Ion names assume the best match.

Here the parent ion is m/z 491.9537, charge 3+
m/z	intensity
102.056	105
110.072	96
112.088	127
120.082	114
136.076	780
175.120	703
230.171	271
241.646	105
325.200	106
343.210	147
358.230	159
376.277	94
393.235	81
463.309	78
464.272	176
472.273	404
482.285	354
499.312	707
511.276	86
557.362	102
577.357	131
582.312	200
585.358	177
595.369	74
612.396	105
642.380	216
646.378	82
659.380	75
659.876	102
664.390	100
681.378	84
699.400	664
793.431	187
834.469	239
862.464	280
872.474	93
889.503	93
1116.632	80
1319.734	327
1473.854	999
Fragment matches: {"y1 +R": 175.120, "y4 +PAR": 499.312, "y5 +L": 612.396, "y8 +GGY": 889.503, "y10 +NL": 1116.632, "b1 +[TMT6plex]-Q": 358.230, "b2 +N": 472.273, "b3 +L": 585.358, "b4 +G": 642.380, "b5 +G": 699.400, "b6 +Y": 862.464, "y4-NH3": 482.285, "y4-NH3^2+": 241.646, "y5-NH3": 595.369, "y8-NH3": 872.474, "a3": 557.362, "a6": 834.469, "precursor": 1473.854, "internal PAR": 325.200, "Imm-R-NH3": 112.088, "Imm-Y": 136.076, "tag ion": 230.171}
Putative IDs: {"[TMT6plex]-QNLGGYLPARR": "99%"}
Formula: C62[13C]4H109N20[15N]O17
Error: -1.5 ppm
Share of listed intensity explained: 75%
Backbone bonds with an ion: 8 of 10
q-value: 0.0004
From protein: Pyruvate dehydrogenase E1 component (pdhA, Q59097)
Protein positions: 462-472
Neutral mass: 1472.839 Da

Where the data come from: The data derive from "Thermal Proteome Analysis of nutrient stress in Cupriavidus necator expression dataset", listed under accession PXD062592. Sample: Cupriavidus necator H16. Experimental condition: strain: H16; material: cells. enzyme=trypsin. Mass spectrometer: Q Exactive. Multiply charged fragments may be listed at their singly charged m/z, since the data were charge-deconvoluted.